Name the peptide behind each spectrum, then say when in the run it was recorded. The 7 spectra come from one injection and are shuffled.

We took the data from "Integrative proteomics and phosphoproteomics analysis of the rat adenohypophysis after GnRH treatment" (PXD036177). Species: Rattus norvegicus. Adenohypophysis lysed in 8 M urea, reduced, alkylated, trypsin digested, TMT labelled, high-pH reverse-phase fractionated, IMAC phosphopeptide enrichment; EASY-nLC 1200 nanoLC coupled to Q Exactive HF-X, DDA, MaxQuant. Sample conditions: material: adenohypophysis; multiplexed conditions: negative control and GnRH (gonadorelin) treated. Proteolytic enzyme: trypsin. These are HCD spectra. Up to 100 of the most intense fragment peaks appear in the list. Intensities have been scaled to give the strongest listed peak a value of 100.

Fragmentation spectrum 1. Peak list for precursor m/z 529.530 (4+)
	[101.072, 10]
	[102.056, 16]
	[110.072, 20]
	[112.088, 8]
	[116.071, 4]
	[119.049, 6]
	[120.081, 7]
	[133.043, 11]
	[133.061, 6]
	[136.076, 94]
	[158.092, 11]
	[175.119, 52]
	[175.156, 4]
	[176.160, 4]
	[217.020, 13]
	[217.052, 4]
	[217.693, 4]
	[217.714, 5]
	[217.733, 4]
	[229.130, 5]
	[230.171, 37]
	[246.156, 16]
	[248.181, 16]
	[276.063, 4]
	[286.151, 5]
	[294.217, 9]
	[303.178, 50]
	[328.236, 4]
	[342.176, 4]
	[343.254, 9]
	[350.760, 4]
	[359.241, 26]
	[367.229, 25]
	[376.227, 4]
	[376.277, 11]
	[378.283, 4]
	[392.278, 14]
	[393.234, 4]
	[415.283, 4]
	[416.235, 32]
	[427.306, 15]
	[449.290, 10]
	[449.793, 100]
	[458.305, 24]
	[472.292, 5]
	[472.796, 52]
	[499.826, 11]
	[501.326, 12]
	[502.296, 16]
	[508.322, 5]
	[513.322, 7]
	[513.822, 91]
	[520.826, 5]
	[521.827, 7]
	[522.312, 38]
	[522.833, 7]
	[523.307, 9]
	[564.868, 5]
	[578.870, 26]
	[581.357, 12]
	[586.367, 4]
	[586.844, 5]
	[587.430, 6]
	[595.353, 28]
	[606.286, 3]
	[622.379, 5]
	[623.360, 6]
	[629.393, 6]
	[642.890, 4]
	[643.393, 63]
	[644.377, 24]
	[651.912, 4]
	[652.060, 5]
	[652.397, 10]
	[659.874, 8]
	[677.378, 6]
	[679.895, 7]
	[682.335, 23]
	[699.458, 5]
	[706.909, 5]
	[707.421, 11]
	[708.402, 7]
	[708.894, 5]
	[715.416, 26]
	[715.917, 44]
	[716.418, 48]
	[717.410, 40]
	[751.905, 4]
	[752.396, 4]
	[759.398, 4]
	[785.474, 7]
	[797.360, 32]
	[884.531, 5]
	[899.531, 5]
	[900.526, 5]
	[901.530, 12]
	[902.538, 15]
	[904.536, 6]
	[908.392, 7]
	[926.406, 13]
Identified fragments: y1 at 175.119, y2 at 246.156, y3 at 359.241, y5 at 682.335, y6 at 797.360, y7 at 926.406, b1 at 587.430, b1^2+ at 294.217, b3^2+ at 392.278, b4^2+ at 449.793, b5^2+ at 513.822, b6^2+ at 595.353, b7^2+ at 659.874, y1-NH3 at 158.092, y2-NH3 at 229.130, y7-H2O at 908.392, b6-NH3^2+ at 586.844, imm. Q at 101.072, imm. E at 102.056, imm. R-NH3 at 112.088, imm. C(cam) at 133.043, imm. Y at 136.076, cleaved tag at 230.171
Candidates: {"[TMT6plex]-K[TMT6plex]PVDQYEDC[Carbamidomethyl]YLAR": "99%"}
RT: 31.1 min

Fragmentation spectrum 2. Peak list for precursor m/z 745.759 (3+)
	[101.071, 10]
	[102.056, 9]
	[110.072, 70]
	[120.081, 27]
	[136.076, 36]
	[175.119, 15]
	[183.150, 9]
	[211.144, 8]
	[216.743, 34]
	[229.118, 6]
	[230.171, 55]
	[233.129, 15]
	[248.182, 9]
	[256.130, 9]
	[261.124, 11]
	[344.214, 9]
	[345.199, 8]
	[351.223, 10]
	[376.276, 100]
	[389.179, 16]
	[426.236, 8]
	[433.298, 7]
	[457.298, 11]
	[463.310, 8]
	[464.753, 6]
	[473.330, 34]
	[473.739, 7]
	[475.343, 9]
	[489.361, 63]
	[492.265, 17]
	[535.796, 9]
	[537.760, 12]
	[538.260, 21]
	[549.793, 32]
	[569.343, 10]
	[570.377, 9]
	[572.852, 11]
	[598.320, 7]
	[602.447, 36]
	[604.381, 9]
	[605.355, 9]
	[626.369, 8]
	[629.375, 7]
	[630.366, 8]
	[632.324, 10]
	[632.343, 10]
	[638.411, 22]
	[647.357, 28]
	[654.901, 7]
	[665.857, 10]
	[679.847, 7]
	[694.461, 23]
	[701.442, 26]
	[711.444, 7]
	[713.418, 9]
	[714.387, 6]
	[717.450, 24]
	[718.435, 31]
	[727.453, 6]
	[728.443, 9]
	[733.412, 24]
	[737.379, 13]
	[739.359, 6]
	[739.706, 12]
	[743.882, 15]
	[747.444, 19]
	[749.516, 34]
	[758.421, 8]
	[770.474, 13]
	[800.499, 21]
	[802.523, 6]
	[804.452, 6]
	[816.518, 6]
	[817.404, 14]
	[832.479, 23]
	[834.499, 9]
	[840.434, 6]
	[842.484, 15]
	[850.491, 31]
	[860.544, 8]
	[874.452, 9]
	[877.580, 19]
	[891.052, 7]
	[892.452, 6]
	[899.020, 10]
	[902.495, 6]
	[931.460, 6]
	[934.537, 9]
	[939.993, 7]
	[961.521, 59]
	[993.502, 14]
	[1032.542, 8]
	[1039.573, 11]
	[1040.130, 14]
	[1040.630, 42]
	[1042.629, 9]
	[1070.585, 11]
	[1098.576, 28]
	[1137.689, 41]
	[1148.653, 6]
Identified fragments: y1 at 376.276, y2 at 489.361, y3 at 602.447, y4 at 749.516, y5 at 877.580, y6 at 1040.630, y7 at 1137.689, y7^2+ at 569.343, b2 at 492.265, b3 at 605.355, b4 at 733.412, b5 at 832.479, b6 at 961.521, b7 at 1098.576, b7^2+ at 549.793, b8^2+ at 598.320, b9^2+ at 679.847, b10^2+ at 743.882, b11^2+ at 817.404, y5-NH3 at 860.544, y8-NH3^2+ at 629.375, a7 at 1070.585, internal DL at 229.118, internal PY-CO at 233.129, internal PY at 261.124, imm. Q at 101.071, imm. E at 102.056, imm. H at 110.072, imm. F at 120.081, imm. Y at 136.076, cleaved tag at 230.171
Candidates: {"[TMT6plex]-FDLQVEHPYQFLLK[TMT6plex]": "99%"}
RT: 49.2 min

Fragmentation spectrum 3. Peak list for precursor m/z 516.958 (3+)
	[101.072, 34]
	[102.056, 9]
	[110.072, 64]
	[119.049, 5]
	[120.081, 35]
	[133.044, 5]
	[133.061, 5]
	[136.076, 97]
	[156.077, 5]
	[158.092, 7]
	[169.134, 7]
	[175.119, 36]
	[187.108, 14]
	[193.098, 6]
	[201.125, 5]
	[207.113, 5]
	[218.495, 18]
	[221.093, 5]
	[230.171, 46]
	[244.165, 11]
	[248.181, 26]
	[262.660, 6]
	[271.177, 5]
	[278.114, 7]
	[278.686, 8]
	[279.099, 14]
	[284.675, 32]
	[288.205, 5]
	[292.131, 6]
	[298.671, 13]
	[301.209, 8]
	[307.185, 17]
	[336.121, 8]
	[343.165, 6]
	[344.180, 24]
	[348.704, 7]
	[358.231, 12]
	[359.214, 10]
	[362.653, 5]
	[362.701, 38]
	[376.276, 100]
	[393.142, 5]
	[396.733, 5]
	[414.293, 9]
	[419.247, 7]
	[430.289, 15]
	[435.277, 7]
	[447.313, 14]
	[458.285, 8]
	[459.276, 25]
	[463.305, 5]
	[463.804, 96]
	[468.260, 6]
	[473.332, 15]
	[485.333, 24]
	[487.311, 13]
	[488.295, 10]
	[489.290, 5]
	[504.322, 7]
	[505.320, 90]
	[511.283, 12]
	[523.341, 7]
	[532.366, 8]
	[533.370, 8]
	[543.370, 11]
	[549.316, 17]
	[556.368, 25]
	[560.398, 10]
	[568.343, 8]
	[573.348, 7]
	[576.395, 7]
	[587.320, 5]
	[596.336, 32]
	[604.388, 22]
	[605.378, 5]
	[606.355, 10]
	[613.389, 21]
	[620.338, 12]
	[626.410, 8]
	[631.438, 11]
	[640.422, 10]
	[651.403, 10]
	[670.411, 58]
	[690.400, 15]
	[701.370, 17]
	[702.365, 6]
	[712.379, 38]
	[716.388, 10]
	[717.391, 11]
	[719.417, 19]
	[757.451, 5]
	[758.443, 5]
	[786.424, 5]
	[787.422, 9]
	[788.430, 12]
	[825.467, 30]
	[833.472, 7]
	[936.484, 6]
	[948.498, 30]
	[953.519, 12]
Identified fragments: y1 at 175.119, y2 at 288.205, y3 at 435.277, y4 at 549.316, y5 at 712.379, y6 at 825.467, y7 at 953.519, b1 at 358.231, b2 at 459.276, b3 at 596.336, b3^2+ at 298.671, b4^2+ at 362.701, b5^2+ at 419.247, y1-NH3 at 158.092, y2-NH3 at 271.177, y7-NH3 at 936.484, y9-H2O^2+ at 587.320, a3 at 568.343, precursor-NH3^3+ at 511.283, imm. Q at 101.072, imm. H at 110.072, imm. F at 120.081, imm. Y at 136.076, cleaved tag at 230.171
Candidates: {"[TMT6plex]-QTHQLYNFLR": "99%"}
RT: 33.6 min

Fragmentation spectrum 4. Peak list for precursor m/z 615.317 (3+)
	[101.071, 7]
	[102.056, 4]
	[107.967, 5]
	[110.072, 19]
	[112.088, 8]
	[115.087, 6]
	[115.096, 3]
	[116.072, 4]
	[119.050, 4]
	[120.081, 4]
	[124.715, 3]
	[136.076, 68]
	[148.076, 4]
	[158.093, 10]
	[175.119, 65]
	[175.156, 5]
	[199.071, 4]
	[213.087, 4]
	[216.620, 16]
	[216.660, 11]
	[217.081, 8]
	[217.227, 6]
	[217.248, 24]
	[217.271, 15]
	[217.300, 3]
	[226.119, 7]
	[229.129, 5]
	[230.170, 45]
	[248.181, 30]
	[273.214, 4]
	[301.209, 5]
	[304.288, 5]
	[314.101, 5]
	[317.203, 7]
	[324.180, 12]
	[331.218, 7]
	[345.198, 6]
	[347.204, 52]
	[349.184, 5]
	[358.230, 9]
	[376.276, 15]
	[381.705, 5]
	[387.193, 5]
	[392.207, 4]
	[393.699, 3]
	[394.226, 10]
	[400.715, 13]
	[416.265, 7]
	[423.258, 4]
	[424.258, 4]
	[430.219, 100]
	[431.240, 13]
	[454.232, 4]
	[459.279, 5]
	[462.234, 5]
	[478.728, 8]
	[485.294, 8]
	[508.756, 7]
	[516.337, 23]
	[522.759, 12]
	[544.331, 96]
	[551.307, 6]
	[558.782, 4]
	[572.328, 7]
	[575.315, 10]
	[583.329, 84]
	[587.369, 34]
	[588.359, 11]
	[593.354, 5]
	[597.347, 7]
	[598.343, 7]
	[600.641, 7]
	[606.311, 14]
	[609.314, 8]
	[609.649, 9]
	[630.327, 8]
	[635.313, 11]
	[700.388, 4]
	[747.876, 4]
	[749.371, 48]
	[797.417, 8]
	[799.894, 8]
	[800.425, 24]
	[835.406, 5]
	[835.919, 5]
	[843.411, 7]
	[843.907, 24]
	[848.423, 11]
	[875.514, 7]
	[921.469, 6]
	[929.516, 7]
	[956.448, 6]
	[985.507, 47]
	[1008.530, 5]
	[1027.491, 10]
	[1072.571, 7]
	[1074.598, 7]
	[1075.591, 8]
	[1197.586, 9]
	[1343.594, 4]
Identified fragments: y1 at 175.119, y3 at 347.204, y4 at 462.234, y5 at 575.315, y7 at 800.425, y7^2+ at 400.715, y10 at 985.507, y12 at 1197.586, b1 at 331.218, b3^2+ at 324.180, b5^2+ at 430.219, b8^2+ at 522.759, b10^2+ at 635.313, b12^2+ at 749.371, b13^2+ at 799.894, b14^2+ at 835.406, y1-NH3 at 158.093, y2-NH3 at 229.129, y7-NH3^2+ at 392.207, b3-NH3 at 630.327, b7-NH3 at 956.448, b7-NH3^2+ at 478.728, b8-NH3 at 1027.491, precursor-H2O^3+ at 609.314, internal GAP at 226.119, internal PQLD at 454.232, imm. Q at 101.071, imm. R-NH3 at 112.088, cleaved tag at 230.170, precursor-H2O^3+ isotope at 609.649
Candidates: {"[TMT6plex]-TC[Carbamidomethyl]RPDGGAPQLDTAR": "99%"}
RT: 17.4 min

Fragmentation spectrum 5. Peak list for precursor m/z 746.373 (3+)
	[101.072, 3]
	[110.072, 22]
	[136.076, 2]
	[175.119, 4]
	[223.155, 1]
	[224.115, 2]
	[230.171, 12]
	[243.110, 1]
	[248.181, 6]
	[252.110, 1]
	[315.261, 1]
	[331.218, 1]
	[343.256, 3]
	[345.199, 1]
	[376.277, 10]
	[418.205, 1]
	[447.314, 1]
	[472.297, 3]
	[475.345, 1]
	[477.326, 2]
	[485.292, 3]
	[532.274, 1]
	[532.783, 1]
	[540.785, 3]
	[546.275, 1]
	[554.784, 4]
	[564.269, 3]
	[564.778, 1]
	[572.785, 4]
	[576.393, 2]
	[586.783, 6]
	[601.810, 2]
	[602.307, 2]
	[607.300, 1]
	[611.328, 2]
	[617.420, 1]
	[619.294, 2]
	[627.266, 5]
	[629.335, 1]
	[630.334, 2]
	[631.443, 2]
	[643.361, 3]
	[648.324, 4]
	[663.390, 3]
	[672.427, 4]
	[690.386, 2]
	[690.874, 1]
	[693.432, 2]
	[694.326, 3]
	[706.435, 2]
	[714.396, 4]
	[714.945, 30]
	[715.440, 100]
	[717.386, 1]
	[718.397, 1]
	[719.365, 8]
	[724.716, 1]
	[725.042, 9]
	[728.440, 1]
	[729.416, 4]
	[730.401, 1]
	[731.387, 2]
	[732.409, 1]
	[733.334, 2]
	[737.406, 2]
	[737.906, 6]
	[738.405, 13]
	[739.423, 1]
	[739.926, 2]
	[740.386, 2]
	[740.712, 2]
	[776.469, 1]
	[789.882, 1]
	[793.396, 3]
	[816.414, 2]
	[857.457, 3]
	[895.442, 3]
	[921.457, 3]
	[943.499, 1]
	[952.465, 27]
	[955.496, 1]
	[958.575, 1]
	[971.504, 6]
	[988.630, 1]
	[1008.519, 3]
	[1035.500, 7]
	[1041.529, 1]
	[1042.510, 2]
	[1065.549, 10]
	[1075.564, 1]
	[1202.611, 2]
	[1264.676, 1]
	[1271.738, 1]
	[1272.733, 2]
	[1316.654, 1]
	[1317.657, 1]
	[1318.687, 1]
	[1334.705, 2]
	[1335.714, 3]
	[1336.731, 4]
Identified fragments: y1 at 175.119, y7 at 895.442, y8 at 952.465, y9 at 1065.549, y10 at 1202.611, y10^2+ at 601.810, y11 at 1316.654, b3 at 607.300, b4 at 694.326, b5 at 793.396, b6 at 921.457, b7 at 1035.500, b8^2+ at 586.783, b4-CH4SO at 630.334, b6-CH4SO at 857.457, b7-CH4SO at 971.504, precursor-CH4SO^3+ at 725.042, imm. Q at 101.072, imm. H at 110.072, imm. Y at 136.076, cleaved tag at 230.171, y10^2+ isotope at 602.307, y11 isotope at 1317.657
Candidates: {"[TMT6plex]-M[Oxidation]TESVQNHIGSLNWGYR": "99%"}
RT: 35.5 min

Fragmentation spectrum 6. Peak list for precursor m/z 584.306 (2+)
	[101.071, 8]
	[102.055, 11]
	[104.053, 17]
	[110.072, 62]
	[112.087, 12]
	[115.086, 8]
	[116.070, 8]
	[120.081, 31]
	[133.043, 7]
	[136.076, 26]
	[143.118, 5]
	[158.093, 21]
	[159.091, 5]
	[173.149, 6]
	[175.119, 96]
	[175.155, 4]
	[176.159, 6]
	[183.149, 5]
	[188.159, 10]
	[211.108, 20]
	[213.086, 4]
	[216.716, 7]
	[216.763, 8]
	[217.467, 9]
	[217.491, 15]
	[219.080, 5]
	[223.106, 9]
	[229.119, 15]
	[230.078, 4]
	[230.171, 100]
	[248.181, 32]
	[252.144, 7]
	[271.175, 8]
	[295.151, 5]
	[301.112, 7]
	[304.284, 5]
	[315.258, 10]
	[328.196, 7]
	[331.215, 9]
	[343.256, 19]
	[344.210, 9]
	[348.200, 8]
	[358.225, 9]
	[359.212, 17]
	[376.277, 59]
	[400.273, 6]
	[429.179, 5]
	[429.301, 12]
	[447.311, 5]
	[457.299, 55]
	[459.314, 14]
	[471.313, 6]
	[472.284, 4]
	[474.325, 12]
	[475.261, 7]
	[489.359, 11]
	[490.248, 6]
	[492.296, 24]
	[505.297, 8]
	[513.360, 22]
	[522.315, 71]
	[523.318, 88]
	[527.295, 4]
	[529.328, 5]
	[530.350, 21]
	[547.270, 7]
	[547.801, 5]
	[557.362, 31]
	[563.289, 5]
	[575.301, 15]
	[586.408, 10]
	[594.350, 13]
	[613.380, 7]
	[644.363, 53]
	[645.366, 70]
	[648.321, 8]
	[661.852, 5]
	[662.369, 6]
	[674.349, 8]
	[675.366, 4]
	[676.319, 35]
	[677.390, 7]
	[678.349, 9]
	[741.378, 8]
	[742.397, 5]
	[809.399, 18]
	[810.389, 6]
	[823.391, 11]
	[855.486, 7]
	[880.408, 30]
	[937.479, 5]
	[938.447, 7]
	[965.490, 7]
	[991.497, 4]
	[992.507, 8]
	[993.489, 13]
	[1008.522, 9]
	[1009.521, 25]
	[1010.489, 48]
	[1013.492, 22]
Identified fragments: y1 at 175.119, y4 at 492.296, y6 at 678.349, y7 at 809.399, b1 at 359.212, b2 at 490.248, b3 at 547.270, b4 at 676.319, b5 at 823.391, b6 at 880.408, b7 at 993.489, y1-NH3 at 158.093, y2-NH3 at 271.175, y3-NH3 at 328.196, y4-NH3 at 475.261, a1 at 331.215, a4 at 648.321, precursor-H2O^2+ at 575.301, imm. E at 102.055, imm. M at 104.053, imm. R-NH3 at 112.087, imm. F at 120.081, cleaved tag at 230.171
Candidates: {"[TMT6plex]-EMGEFGLR": "99%"}
RT: 35.4 min

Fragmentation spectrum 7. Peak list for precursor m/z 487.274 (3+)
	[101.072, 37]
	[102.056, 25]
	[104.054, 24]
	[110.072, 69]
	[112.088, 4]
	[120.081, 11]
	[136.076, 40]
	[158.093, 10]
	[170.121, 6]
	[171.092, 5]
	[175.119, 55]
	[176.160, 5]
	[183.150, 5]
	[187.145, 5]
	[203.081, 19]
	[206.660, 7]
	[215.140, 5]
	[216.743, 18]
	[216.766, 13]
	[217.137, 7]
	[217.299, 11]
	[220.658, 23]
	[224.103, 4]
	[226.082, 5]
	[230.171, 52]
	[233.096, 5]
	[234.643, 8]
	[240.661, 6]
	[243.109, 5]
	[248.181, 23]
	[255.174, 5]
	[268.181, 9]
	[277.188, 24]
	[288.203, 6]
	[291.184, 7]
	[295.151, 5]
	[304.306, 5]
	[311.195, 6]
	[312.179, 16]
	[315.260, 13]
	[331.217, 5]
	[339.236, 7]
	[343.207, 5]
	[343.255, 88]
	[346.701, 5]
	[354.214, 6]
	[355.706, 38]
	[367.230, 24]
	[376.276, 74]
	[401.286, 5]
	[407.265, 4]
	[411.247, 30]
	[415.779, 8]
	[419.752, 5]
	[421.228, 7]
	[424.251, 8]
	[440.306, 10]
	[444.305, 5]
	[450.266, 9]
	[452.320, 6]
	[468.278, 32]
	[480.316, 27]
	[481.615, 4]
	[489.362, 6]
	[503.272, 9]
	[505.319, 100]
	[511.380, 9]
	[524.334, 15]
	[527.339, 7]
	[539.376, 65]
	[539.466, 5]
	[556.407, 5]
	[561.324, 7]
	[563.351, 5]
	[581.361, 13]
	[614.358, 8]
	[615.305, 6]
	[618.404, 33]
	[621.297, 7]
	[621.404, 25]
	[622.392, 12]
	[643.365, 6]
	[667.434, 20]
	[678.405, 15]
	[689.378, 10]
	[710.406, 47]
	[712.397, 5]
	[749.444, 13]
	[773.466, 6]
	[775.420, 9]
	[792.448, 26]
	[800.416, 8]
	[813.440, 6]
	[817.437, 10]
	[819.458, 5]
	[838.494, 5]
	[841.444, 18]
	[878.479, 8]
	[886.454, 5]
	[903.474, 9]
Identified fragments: y1 at 175.119, y2 at 288.203, y3 at 401.286, y4 at 561.324, y5 at 689.378, y6 at 817.437, b1 at 343.255, b2 at 480.316, b2^2+ at 240.661, y1-NH3 at 158.093, y6-NH3 at 800.416, a1 at 315.260, a2 at 452.320, imm. Q at 101.072, imm. H at 110.072, imm. R-NH3 at 112.088, imm. Y at 136.076, cleaved tag at 230.171
Candidates: {"[TMT6plex]-LHYQQC[Carbamidomethyl]LLR": "99%"}
Apparently also in the isolation window: [TMT6plex]-LPVQNGPIVHR, charge 3, m/z 486.96; its peaks: y2 at 312.179, y3 at 411.247, b2 at 440.306, y4 at 524.334, b3 at 539.376, b4 at 667.434, y6 at 678.405, y7 at 792.448, b6 at 838.494
RT: 29.3 min